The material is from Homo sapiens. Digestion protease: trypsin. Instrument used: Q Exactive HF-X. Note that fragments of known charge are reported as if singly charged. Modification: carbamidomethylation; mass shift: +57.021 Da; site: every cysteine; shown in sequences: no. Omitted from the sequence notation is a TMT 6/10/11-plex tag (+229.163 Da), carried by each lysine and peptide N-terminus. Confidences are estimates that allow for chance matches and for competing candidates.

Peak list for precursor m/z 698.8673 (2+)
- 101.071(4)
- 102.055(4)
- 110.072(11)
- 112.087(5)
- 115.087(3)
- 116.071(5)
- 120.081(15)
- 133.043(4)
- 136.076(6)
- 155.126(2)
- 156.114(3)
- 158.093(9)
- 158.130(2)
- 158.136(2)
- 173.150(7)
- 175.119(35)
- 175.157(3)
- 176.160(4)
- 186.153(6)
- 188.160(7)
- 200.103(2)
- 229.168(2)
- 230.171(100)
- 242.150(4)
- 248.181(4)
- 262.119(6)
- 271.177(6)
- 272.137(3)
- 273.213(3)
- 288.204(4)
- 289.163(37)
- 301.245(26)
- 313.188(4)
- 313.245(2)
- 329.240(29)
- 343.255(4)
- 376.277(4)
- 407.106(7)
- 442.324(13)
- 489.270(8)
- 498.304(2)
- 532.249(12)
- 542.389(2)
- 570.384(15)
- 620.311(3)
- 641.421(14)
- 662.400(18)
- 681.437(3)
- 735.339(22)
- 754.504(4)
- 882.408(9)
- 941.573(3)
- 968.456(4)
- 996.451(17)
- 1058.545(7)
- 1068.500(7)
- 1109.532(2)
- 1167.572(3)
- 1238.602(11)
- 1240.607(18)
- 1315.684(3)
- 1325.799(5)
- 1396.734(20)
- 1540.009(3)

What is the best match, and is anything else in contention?
- VCMDFNIIR (prob. 0.99)

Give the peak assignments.
112.087: immonium R-NH3, 120.081: immonium F, 133.043: immonium C(cam), 158.093: y1-NH3, 175.119: y1, 230.171: intact tag, 271.177: y2-NH3, 288.204: y2, 301.245: a1, 329.240: b1, 407.106: internal CMD, 489.270: b2, 498.304: y4-NH3, 620.311: b3, 662.400: y5, 735.339: b4, 882.408: b5, 968.456: a6, 996.451: b6, 1068.500: y8, 1109.532: b7, 1396.734: prec

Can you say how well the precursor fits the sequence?
The expected m/z is 698.8676, making the error -0.4 ppm.

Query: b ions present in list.
b1, b2, b3, b4, b5, b6 and b7.

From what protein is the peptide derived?
Isoleucine--tRNA ligase, cytoplasmic (IARS1, P41252), residues 335 to 343.